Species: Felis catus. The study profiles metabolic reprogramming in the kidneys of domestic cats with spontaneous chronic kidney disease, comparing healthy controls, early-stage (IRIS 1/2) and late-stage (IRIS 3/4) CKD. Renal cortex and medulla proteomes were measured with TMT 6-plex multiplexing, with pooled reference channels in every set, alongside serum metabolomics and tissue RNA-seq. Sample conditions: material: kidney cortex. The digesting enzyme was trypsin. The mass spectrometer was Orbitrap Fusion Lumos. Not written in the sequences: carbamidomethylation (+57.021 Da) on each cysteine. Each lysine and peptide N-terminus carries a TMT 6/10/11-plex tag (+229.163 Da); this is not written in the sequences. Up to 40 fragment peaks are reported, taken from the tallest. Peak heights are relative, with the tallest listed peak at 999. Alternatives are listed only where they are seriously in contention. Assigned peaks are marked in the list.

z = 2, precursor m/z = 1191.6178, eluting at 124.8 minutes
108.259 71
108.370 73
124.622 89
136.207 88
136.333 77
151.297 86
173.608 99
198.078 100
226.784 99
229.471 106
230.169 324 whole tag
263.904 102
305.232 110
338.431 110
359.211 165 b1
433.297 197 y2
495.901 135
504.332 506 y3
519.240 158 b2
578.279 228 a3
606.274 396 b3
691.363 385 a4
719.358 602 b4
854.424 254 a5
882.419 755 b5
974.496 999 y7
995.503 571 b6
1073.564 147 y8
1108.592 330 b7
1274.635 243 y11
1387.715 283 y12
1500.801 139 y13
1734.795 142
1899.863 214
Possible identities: {"ECSIYLIGGSVPEEDAGK": "99%"}
Calculated monoisotopic mass: 2381.2190 Da
Precursor mass error: +0.8 ppm
Explained intensity: 80%
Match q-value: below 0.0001
Precursor neutral mass: 2381.221 Da
Order taken from the database: G8-S10, P12-D15, G17-K18